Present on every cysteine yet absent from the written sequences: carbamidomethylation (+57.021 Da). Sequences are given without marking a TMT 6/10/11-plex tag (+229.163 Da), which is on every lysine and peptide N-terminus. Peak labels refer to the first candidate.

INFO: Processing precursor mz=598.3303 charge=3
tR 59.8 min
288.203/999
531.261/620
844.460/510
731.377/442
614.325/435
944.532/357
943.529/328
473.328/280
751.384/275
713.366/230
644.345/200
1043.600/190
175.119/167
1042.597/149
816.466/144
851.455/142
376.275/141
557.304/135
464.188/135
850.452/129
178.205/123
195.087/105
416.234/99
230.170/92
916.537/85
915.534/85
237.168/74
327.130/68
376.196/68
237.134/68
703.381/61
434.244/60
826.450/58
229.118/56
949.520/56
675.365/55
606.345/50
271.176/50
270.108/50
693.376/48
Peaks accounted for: 175.119 y1 +R | 288.203 y2 +I | 557.304 y5 +PGD | 614.325 y6 +G | 751.384 y7 +H | 376.196 y7 2+ | 850.452 y8 +V | 949.520 y9 +V | 416.234 b2 +GE | 531.261 b3 +N[+0.9840] | 644.345 b4 +L | 731.377 b5 +S | 844.460 b6 +L | 943.529 b7 +V | 1042.597 b8 +V | 271.176 y2-NH3 | 713.366 b5-H2O | 826.450 b6-H2O | 703.381 a5 | 816.466 a6 | 915.534 a7 | 195.087 internal-HG | 229.118 internal-N[+0.9840]L | 237.134 internal-VH | 270.108 internal-PGD | 327.130 internal-GPGD | 230.170 whole tag | 916.537 a7 M+1 | 944.532 b7 M+1 | 1043.600 b8 M+1
First choice: GEN[+0.9840]LSLVVHGPGDIR
Probability correct: 99%
Other candidates: none in contention
Formula: C75[13C]4H130N21[15N]O25
Theoretical neutral mass: 1791.9682 Da
Intensity explained: 85%
Cleavages seen: 11 of 14
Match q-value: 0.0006

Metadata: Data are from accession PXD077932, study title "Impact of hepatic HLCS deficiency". The sample comes from Mus musculus. Conditions of this sample: run type: fraction series; material: liver; genotype: Hlcs floxed; time: 24 h fasted; tmt mix: eGFP-injected control and iCre-injected Hlcs liver knockout; fraction: 15. enzyme=trypsin. Instrument: Orbitrap Fusion Lumos, HCD.